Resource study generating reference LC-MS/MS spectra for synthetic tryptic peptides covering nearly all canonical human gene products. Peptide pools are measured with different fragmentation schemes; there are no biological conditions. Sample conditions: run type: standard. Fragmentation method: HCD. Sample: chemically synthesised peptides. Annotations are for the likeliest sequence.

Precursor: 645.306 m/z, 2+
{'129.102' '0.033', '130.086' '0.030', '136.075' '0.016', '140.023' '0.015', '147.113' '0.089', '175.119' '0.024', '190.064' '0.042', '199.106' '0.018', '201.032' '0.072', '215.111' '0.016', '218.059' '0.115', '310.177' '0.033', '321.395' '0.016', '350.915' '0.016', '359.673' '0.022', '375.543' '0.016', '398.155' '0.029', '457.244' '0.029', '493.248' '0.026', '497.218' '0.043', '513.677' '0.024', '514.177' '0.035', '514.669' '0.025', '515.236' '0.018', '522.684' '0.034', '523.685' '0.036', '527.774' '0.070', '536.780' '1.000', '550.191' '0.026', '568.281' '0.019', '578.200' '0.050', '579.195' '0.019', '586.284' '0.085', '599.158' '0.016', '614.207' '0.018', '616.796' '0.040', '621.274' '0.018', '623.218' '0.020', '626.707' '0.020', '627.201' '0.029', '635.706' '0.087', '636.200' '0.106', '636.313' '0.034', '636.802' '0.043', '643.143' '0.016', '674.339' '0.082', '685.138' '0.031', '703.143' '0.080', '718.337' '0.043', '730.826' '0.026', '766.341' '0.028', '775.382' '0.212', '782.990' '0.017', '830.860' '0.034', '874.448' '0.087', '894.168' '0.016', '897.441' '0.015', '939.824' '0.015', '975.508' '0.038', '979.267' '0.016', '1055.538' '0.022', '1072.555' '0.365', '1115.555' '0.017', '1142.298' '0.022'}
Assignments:
175.119 → y1
674.339 → y5
775.382 → y6
874.448 → y7
975.508 → y8
1072.555 → y9
536.780 → y9^2
616.796 → y10^2
218.059 → b2
515.236 → b5
1055.538 → y9-17
527.774 → y9-18^2
398.155 → b4-18
497.218 → b5-18
190.064 → a2
636.313 → precursor-18^2
636.802 → precursor-17^2
199.106 → PT internal
Assignment: GC[Carbamidomethyl]PTVTHNFTR 99%
Mods: carbamidomethylation on C2 | Formula: C54H84N18O17S | Monoisotopic mass: 1288.5983 Da | Bonds covered: 7 of 10 | Precursor neutral mass: 1288.597 Da | Stretches of unproven order: H7-T10